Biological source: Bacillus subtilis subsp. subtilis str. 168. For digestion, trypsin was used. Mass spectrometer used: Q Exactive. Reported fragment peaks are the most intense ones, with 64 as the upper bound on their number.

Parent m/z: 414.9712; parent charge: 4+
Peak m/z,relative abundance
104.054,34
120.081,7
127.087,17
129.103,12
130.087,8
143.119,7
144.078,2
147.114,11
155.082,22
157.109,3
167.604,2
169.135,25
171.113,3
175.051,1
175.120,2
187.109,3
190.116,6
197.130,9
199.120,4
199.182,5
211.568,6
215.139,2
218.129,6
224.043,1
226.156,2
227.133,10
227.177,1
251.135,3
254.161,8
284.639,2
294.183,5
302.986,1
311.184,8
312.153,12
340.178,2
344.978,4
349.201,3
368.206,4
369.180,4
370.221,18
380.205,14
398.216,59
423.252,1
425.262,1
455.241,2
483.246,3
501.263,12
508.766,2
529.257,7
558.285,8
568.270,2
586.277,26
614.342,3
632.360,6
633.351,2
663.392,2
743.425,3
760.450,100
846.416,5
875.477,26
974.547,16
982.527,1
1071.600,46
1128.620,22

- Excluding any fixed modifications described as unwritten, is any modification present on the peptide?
  No, there is none to report.

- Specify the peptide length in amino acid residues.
  It contains 15 residues.

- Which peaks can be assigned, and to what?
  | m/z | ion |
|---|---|
| 147.114 | y(1) |
| 294.183 | y(2) |
| 197.130 | y(3)^2 |
| 663.392 | y(5) |
| 760.450 | y(6) |
| 875.477 | y(7) |
| 974.547 | y(8) |
| 1071.600 | y(9) |
| 1128.620 | y(10) |
| 254.161 | b(2) |
| 311.184 | b(3) |
| 398.216 | b(4) |
| 529.257 | b(5) |
| 586.277 | b(6) |
| 455.241 | b(13)^3 |
| 129.103 | y(1)-18 |
| 130.087 | y(1)-17 |
| 743.425 | y(6)-17 |
| 380.205 | b(4)-18 |
| 568.270 | b(6)-18 |
| 284.639 | b(6)-18^2 |
| 370.221 | a(4) |
| 501.263 | a(5) |
| 558.285 | a(6) |
| 127.087 | int. PG-28 |
| 155.082 | int. PG |
| 368.206 | int. PNR |
| 369.180 | int. GPVD |
| 614.342 | int. PNRVF |
| 104.054 | immonium M |
| 120.081 | immonium F |

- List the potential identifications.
  - RPGSMGPVDPNRVFK (confidence 0.99)

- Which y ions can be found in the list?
  y1, y2, y3, y5, y6, y7, y8, y9 and y10.

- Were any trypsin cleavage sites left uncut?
  1, after R12.

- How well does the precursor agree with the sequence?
  m/z calculated: 414.9714. Resulting error: -0.5 ppm.

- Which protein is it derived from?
  Large ribosomal subunit protein uL3 (rplC, P42920), residues 142 to 156.